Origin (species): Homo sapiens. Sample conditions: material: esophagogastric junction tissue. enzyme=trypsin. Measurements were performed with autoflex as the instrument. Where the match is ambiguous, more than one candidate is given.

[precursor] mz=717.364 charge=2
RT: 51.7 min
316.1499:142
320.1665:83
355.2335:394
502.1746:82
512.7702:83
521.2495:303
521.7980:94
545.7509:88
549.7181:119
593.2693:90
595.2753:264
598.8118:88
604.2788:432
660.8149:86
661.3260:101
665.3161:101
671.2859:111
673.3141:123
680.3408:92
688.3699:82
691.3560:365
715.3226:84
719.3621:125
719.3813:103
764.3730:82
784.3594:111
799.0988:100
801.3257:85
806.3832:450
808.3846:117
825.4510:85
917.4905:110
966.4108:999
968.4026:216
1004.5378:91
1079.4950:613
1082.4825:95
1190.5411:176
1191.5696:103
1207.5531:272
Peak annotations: 355.2335 b3 | 521.2495 y5 | 595.2753 y11-18^2+ | 604.2788 y11^2+ | 691.3560 y7 | 806.3832 y8 | 966.4108 y9 | 1079.4950 y10 | 1207.5531 y11
Match: IIQLC[Carbamidomethyl]DGIMASGR (confident)
Modifications: carbamidomethylation on C5
Cleavages seen: 6 of 12
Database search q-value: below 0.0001
Protein match: Huntingtin (HTT, P42858)
Residues: 1520-1532
Order not shown by the fragments: G7-I8, M9-R13